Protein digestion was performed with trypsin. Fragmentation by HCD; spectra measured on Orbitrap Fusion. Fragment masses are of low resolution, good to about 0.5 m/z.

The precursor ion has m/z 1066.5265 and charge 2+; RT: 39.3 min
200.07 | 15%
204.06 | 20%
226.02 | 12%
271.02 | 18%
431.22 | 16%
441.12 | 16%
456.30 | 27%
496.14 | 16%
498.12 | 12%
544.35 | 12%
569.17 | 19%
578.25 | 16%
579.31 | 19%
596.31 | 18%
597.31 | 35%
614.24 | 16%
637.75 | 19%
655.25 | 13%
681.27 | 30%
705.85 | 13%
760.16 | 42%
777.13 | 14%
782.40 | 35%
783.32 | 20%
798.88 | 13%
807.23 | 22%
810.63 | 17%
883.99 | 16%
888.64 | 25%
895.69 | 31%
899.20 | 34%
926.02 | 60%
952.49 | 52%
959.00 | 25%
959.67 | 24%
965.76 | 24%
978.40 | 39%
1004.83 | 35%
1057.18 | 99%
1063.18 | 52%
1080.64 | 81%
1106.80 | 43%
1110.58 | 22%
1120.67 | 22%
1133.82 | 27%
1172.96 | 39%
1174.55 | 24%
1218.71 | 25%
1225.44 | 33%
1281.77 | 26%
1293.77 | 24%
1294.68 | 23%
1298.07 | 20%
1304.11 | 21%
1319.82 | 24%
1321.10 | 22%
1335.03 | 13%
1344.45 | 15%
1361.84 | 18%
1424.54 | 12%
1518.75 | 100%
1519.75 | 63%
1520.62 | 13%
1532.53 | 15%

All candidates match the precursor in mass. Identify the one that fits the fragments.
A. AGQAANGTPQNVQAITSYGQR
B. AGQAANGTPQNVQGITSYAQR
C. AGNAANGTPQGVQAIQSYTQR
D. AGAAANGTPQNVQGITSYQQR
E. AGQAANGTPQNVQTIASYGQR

Choose D, AGAAANGTPQNVQGITSYQQR. The counts of b and y ions that match are 2 for A, 3 for B, 3 for C, 14 for D and 3 for E.

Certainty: high
Peak assignments: b3 at 200.07 | b4 at 271.02 | y3 at 431.22 | b6 at 456.30 | b7-17 at 496.14 | b8-18 at 596.31 | b8-17 at 597.31 | b8 at 614.24 | y5 at 681.27 | y13^2 at 760.16 | y6 at 782.40 | y6 13C at 783.32 | y14^2 at 810.63 | y7 at 895.69 | y8 at 952.49 | precursor-18^2 at 1057.18 | y9 at 1080.64 | y11 at 1293.77 | y11 13C at 1294.68 | y13 at 1518.75 | y13 13C at 1519.75